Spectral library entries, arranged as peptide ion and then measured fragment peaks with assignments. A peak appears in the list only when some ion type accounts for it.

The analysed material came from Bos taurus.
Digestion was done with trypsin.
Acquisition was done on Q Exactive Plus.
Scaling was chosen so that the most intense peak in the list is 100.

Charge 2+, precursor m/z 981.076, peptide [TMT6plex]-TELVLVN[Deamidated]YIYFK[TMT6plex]
120.081 18 imm F
136.076 27 imm Y
230.170 100 intact tag
331.217 18 b1
376.275 65 y1
432.264 6 a2
460.261 32 b2
523.343 19 y2
545.345 14 a3
573.343 49 b3
644.414 9 a4
672.412 47 b4
686.403 21 y3
785.499 35 b5
799.485 8 y4
884.558 18 b6
962.559 26 y5
999.579 18 b7
1077.586 33 y6
1176.639 14 y7
Confidence: very strong

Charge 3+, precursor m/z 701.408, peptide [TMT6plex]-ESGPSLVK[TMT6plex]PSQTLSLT
101.071 9 imm Q
215.139 8 y2-H2O
230.170 99 intact tag
302.170 7 y3-H2O
359.211 8 b1
503.264 8 b3
628.883 100 b8++
687.348 11 b5
772.437 7 a6
784.956 11 b11++
800.429 13 b6
826.468 8 b12-H2O++
835.478 15 b12++
899.500 9 b7
926.532 20 b14-H2O++
935.537 8 b14++
Confidence: very strong